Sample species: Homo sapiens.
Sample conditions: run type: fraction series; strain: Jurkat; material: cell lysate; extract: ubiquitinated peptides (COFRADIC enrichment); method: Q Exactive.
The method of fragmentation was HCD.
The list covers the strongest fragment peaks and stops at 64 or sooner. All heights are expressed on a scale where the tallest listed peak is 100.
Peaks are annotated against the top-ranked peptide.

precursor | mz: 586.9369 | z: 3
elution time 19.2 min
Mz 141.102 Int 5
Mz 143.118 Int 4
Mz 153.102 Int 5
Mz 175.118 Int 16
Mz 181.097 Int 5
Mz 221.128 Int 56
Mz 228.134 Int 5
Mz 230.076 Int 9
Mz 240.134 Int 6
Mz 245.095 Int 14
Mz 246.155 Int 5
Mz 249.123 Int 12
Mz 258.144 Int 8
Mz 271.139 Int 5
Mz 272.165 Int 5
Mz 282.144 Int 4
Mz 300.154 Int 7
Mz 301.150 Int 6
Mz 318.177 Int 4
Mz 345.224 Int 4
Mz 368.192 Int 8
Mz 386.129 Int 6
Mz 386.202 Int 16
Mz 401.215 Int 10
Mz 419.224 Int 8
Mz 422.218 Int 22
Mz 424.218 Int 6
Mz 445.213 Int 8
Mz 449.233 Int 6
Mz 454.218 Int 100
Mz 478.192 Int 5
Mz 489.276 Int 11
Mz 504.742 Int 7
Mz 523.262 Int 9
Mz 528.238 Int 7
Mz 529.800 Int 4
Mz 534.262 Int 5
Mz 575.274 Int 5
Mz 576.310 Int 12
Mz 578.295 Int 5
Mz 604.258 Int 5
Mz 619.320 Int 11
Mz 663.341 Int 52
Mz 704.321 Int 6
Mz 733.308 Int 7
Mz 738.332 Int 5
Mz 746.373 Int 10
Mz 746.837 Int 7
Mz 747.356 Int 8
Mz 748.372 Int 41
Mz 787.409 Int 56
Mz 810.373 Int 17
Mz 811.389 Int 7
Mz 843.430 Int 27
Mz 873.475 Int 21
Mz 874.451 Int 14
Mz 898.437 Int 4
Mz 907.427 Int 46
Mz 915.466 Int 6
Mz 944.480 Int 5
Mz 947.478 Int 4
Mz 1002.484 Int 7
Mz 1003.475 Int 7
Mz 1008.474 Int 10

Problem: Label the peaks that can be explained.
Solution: 175.118 = y1 +R, 489.276 = y4 +SQV, 576.310 = y5 +S, 663.341 = y6 +S, 810.373 = y7 +M[+15.9949], 907.427 = y8 +P, 454.218 = y8++, 1008.474 = y9 +T, 504.742 = y9++, 249.123 = b2 +TF, 478.192 = b4 +ND, 746.373 = y7-CH4SO, 843.430 = y8-CH4SO, 422.218 = y8-CH4SO++, 445.213 = y8-H2O++, 944.480 = y9-CH4SO, 746.837 = y14-H2O++, 733.308 = b7-H2O, 221.128 = a2, 228.134 = int(QV), 230.076 = int(ND), 245.095 = int(PM[+15.9949])

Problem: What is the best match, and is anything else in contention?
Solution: TFNDSSVTPM[+15.9949]SSSQVR (prob. 0.99)

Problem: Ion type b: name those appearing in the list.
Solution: b2 and b4.

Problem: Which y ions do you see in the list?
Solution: y1, y4, y5, y6, y7, y8 and y9.

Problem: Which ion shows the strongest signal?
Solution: For m/z 454.218, the assignment is y8++: the last 8 residues (PMSSSQVR), charge 2+.

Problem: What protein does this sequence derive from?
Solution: Ubiquitin carboxyl-terminal hydrolase 2 (USP2, O75604), residues 572 to 587.